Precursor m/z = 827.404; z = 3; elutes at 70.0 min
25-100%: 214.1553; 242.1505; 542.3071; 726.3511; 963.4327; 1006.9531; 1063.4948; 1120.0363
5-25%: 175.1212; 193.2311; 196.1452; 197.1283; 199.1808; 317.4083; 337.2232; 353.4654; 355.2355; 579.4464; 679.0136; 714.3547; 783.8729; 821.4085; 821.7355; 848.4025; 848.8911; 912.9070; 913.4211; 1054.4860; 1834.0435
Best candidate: QILLSTEEDSGAGPPRDGDGVPGGR [fairly high]
Mods: none
Chemical formula: C102H166N32O40
Bonds covered: 10 of 24
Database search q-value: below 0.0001
Source protein: Rho guanine nucleotide exchange factor 1 (Arhgef1, Q61210)
Residues: 835-859
Taxon: Mus musculus
Measured neutral mass: 2479.190 Da
Fragment assignments: 175.12 is y(1) | 197.13 is internal VP | 214.16 is a(2) | 242.15 is b(2) | 337.22 is b(3)-H2O | 355.24 is b(3) | 542.31 is y(6) | 714.35 is y(8) | 726.35 is y(16)(2+) | 783.87 is y(17)(2+) | 821.41 is parent-H2O(3+) | 821.74 is parent-NH3(3+) | 912.91 is y(19)(2+) | 963.43 is y(20)(2+) | 1006.95 is y(21)(2+) | 1054.49 is y(22)-H2O(2+) | 1063.49 is y(22)(2+) | 1120.04 is y(23)(2+)

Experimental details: Taxon: Mus musculus. enzyme=trypsin. Instrument: Orbitrap Exploris 480; fragmentation: HCD.